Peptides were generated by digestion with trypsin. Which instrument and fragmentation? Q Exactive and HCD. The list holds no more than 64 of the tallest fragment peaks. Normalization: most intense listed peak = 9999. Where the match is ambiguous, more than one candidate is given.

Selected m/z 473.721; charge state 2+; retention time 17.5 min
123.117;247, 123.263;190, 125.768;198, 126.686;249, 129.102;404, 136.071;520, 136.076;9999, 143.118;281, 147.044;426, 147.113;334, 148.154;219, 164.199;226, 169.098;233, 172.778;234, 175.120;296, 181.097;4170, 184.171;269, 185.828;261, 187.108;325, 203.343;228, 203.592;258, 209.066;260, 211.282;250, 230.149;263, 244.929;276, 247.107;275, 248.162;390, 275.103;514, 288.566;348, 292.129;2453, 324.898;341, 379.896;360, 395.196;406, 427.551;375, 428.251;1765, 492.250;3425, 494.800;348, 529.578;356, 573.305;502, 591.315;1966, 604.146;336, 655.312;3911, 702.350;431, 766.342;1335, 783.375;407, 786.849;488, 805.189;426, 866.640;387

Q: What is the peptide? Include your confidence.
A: YQYPM[+15.9949]TK
Conf.: 99%

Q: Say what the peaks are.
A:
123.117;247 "unknown", 123.263;190 "unknown", 125.768;198 "unknown", 126.686;249 "unknown", 129.102;404 "y1-18", 136.071;520 "unknown", 136.076;9999 "imm Y", 143.118;281 "unknown", 147.044;426 "unknown", 147.113;334 "y1", 148.154;219 "unknown", 164.199;226 "unknown", 169.098;233 "unknown", 172.778;234 "unknown", 175.120;296 "unknown", 181.097;4170 "unknown", 184.171;269 "unknown", 185.828;261 "unknown", 187.108;325 "unknown", 203.343;228 "unknown", 203.592;258 "unknown", 209.066;260 "unknown", 211.282;250 "unknown", 230.149;263 "y2-18", 244.929;276 "unknown", 247.107;275 "unknown", 248.162;390 "y2", 275.103;514 "b2-17", 288.566;348 "unknown", 292.129;2453 "b2", 324.898;341 "unknown", 379.896;360 "unknown", 395.196;406 "y3", 427.551;375 "unknown", 428.251;1765 "y4-64", 492.250;3425 "y4", 494.800;348 "unknown", 529.578;356 "unknown", 573.305;502 "unknown", 591.315;1966 "y5-64", 604.146;336 "unknown", 655.312;3911 "y5", 702.350;431 "unknown", 766.342;1335 "y6-17", 783.375;407 "y6", 786.849;488 "unknown", 805.189;426 "unknown", 866.640;387 "unknown"

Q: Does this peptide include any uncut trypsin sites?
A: Missed sites: 0.

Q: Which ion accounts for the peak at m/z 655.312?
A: m/z 655.312 is y5: the last 5 residues (YPMTK), charge 1+.